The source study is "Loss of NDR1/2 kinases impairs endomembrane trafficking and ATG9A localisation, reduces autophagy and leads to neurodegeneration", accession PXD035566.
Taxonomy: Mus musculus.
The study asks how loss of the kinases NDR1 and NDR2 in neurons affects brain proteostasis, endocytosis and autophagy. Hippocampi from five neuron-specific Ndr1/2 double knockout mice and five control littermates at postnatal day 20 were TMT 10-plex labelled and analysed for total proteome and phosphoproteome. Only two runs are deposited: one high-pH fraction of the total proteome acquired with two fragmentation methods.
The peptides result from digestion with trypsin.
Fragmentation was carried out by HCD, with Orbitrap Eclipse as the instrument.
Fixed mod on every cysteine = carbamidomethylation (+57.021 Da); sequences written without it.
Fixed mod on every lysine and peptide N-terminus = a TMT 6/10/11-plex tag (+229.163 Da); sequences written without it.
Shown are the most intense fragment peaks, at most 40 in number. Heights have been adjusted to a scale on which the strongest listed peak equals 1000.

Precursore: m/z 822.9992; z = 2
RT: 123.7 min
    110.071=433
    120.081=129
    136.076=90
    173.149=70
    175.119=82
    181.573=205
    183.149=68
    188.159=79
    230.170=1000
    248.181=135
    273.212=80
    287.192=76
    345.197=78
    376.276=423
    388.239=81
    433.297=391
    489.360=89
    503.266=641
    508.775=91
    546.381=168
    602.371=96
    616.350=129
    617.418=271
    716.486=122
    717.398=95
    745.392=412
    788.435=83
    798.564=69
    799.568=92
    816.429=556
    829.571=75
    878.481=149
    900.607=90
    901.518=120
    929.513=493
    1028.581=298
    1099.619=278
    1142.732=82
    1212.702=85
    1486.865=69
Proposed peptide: GTDLEALVAIGK
Confidence in the match: 0.99
Mass error: -1.5 ppm | Explained intensity: 74% | Cleavages seen: 11 of 11 | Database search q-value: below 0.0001 | From protein: Neuroblastoma amplified sequence (Nbas, E9Q411) | Neutral mass: 1643.984 Da | Order taken from the database: none
Peak identities:
m/z 230.170: cleaved tag
m/z 287.192: b1
m/z 376.276: y1
m/z 388.239: b2
m/z 433.297: y2
m/z 503.266: b3
m/z 546.381: y3
m/z 616.350: b4
m/z 617.418: y4
m/z 716.486: y5
m/z 717.398: a5
m/z 745.392: b5
m/z 788.435: a6
m/z 816.429: b6
m/z 829.571: y6
m/z 900.607: y7
m/z 901.518: a7
m/z 929.513: b7
m/z 1028.581: b8
m/z 1099.619: b9
m/z 1142.732: y9
m/z 1212.702: b10